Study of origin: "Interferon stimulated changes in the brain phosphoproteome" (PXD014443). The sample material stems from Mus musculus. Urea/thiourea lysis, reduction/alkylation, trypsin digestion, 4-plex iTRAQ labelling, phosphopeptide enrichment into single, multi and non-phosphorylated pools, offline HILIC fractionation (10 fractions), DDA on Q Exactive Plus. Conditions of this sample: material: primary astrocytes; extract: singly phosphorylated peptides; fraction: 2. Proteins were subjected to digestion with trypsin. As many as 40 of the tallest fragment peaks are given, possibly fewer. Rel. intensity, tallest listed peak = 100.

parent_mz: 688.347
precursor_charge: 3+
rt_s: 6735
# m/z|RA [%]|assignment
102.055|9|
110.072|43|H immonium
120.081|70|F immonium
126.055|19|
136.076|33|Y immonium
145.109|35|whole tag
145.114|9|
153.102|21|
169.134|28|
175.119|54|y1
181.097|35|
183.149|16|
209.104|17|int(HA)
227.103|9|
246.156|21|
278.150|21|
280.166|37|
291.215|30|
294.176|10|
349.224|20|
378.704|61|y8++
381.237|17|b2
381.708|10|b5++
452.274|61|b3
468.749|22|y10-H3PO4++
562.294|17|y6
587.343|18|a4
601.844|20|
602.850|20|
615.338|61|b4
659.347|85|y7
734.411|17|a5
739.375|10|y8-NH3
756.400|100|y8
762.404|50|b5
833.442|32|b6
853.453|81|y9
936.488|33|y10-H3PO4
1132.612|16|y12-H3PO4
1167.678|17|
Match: [iTRAQ4plex]-VHAYFAPVT[Phospho]PPPSVGGSR
Est. probability: 0.99
Close rivals: none close
Monoisotopic mass: 2062.0159 Da | Matched intensity: 73% | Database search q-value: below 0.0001 | Organism: Mus musculus | Stretches of unproven order: V1-H2, P7-T9, S13-S17